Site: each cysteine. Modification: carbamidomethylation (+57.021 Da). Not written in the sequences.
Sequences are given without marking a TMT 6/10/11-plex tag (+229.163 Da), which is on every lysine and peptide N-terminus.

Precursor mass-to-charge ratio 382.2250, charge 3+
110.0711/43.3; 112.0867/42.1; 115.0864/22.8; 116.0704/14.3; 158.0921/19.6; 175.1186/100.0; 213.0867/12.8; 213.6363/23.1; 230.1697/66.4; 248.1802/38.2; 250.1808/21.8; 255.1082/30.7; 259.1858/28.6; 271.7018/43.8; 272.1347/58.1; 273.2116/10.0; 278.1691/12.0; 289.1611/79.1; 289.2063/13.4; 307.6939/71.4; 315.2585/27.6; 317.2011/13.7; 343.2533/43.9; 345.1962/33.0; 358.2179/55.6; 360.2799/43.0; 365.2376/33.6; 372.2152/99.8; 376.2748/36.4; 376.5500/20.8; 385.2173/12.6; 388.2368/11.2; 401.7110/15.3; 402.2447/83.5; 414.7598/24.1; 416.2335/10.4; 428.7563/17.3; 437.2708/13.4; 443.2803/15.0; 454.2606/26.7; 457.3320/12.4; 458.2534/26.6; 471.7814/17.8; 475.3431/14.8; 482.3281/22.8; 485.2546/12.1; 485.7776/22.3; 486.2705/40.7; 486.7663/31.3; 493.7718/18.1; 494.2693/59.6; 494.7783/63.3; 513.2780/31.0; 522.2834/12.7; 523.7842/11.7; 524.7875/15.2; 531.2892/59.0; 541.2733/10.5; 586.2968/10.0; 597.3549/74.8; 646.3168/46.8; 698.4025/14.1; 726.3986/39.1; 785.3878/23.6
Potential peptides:
- IRDEINR (near certain, 99%)
PTMs: only the fixed ones
Formula: C45[13C]4H86N15[15N]O15
Calculated mass: 1143.6563 Da
Bond coverage: 6 of 6
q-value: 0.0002
Assignments: y1 (175.1186); y2 (289.1611); y3 (402.2447); y4 (531.2892); y5 (646.3168); y6++ (401.7110); b1 (343.2533); b2++ (250.1808); b3++ (307.6939); b4++ (372.2152); b5++ (428.7563); b6++ (485.7776); y1-NH3 (158.0921); y2-NH3 (272.1347); y3-NH3 (385.2173); y4-H2O (513.2780); y6-NH3 (785.3878); b2-NH3 (482.3281); b3-NH3 (597.3549); b4-NH3 (726.3986); a1 (315.2585); p-NH3+++ (376.5500); immonium R-NH3 (112.0867); whole tag (230.1697)

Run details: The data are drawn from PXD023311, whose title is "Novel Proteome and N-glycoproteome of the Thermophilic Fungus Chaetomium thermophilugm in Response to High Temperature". The origin of the sample is Thermochaetoides thermophila. Conditions of this sample: strain: CGMCC 3.17990; material: mycelium; medium: CCM medium; time: 3 days growth; temperature: 30, 50 and 55 °C mixed in one TMT set; fraction: 14. Proteolysis: trypsin. The mass spectrometer used was Q Exactive Plus, with HCD as the fragmentation method.